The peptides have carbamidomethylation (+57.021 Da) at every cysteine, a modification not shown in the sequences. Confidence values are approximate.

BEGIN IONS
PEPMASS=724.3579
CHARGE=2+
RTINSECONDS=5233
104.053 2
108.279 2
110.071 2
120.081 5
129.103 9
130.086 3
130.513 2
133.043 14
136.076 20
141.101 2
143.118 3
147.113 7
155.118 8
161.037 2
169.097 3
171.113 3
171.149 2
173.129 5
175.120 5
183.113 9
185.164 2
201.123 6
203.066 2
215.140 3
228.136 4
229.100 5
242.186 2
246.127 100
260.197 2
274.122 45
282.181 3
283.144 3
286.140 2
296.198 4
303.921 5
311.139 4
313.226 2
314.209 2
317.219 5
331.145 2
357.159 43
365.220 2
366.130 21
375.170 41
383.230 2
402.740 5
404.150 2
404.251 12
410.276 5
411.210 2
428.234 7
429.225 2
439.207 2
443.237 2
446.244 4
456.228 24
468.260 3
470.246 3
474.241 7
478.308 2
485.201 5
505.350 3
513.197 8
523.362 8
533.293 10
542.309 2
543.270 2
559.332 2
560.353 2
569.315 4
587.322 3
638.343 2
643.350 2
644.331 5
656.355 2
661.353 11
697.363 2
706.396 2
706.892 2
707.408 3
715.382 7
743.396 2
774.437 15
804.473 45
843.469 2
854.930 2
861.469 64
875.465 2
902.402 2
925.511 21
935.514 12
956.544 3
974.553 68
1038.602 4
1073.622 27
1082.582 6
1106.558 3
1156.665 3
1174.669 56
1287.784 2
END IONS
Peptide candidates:
1) SDYFMPFSIGKR (very high)
PTMs: none; Share of listed intensity explained: 15%; Bond coverage: 6 of 11; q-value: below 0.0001; Protein: Cytochrome P450 2C55 (Cyp2c55, Q9D816); Protein positions: 422-433; Precursor neutral mass: 1446.701 Da; Residues whose order the peaks leave open: S1-D2, P6-F7, S8-K11
Peak identities:
imm M	104.053
imm F	120.081
imm Y	136.076
y1	175.120
b2	203.066
b3	366.130
y7++	402.740
y8++	468.260
a4	485.201
b4	513.197
y5	560.353
y7	804.473
y8	935.514
y9	1082.582
Another precursor seems to contribute: CLTVLSLQESGLK (2+, m/z 724.40): y1 147.113, y2 260.197, b2 274.122, y3 317.219, b3 375.170, y4 404.251, b4 474.241, y5 533.293, b5 587.322, y6 661.353, y7 774.437, y8 861.469, y9 974.553, y10 1073.622, y11 1174.669

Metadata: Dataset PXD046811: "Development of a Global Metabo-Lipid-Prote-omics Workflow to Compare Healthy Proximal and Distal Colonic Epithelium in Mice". Species sampled: Mus musculus. Sample details: genotype: wild type; health: healthy. Proteins were cut into peptides with trypsin. Data were collected with HCD fragmentation on Q Exactive HF-X.